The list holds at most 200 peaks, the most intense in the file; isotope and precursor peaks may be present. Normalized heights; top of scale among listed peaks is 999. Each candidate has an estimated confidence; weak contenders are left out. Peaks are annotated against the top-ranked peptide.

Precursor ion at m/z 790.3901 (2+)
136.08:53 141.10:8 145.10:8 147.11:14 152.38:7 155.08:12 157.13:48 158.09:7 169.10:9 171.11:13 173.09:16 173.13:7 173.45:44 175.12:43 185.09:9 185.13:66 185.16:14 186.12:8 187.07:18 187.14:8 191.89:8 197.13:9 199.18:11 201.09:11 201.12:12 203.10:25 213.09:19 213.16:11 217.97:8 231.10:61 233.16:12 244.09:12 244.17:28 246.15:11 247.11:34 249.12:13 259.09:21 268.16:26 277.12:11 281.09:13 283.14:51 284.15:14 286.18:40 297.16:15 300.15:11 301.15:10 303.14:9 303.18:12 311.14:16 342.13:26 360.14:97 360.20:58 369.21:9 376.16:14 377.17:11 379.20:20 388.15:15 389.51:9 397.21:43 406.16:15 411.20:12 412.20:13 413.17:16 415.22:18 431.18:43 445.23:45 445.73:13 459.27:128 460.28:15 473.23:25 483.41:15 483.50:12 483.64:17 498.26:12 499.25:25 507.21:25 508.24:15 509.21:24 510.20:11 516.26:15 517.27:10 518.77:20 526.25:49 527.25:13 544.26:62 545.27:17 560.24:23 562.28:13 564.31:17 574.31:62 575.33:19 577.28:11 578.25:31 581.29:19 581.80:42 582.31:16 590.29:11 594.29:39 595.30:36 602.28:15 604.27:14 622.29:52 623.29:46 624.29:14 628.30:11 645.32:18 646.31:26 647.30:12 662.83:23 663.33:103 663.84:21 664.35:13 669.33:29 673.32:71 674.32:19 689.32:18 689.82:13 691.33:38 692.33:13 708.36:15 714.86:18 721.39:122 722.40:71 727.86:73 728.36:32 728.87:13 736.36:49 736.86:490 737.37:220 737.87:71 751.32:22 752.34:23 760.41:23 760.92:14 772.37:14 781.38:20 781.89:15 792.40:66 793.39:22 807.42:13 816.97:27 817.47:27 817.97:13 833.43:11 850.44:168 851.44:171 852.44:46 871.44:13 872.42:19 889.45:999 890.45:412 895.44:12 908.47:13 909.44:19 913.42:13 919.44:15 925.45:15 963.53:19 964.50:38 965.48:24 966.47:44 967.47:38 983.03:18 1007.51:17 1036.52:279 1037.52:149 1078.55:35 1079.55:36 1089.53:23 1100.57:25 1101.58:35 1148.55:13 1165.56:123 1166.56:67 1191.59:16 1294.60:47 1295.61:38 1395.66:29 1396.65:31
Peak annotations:
ion	m/z
y_1 +R	175.12
y_2 +Q	303.18
y_3 +G	360.20
y_4 +V	459.27
y_7 +AFD	792.40
y_8 +P	889.45
y_8²⁺	445.23
y_9 +F	1036.52
y_9²⁺	518.77
y_10 +E	1165.56
y_11 +E	1294.60
y_12 +T	1395.66
b_2 +LA	185.13
b_3 +T	286.18
b_4 +E	415.22
b_5 +E	544.26
b_6 +F	691.33
y_1-NH3	158.09
y_8-H2O	871.44
y_8-NH3	872.42
y_10-NH3	1148.55
y_12-H2O²⁺	689.32
b_3-H2O	268.16
b_4-H2O	397.21
b_5-H2O	526.25
b_6-H2O	673.32
a_2	157.13
a_5	516.26
a_6	663.33
precursor-H2O²⁺	781.38
int(PA-CO)	141.10
int(AT-CO)	145.10
int(AT-H2O)	155.08
int(PA)	169.10
int(AT)	173.09
int(TE-CO)	203.10
int(TE-H2O)	213.09
int(TE)	231.10
int(EF-CO)	249.12
int(EF)	277.12
int(TEE-H2O)	342.13
int(TEE)	360.14
int(EEF-H2O)	388.15
int(EEF)	406.16
int(TEEF)	507.21
y_8²⁺ iso1	445.73
a_5 iso1	517.27
b_5-H2O iso1	527.25
b_6-H2O iso1	674.32
y_12-H2O²⁺ iso1	689.82
precursor-H2O²⁺ iso1	781.89
y_8 iso1	890.45
y_9 iso1	1037.52
y_10 iso1	1166.56
y_11 iso1	1295.61
y_12 iso1	1396.65
Ranking:
  LATEEFPAFDVGQR (confidence 99%)
Modifications: none; Explained intensity: 50%; Backbone bonds with an ion: 10 of 13; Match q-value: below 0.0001

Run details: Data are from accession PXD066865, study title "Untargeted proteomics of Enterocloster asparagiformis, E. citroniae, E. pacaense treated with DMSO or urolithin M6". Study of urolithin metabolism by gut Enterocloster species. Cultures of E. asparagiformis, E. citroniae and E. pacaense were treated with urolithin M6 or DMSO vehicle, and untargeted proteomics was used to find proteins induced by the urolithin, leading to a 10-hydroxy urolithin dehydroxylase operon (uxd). Conditions of this sample: material: cell lysate; treatment: vehicle (DMSO); time: 4 h. Digest: trypsin. The data come from Orbitrap Fusion.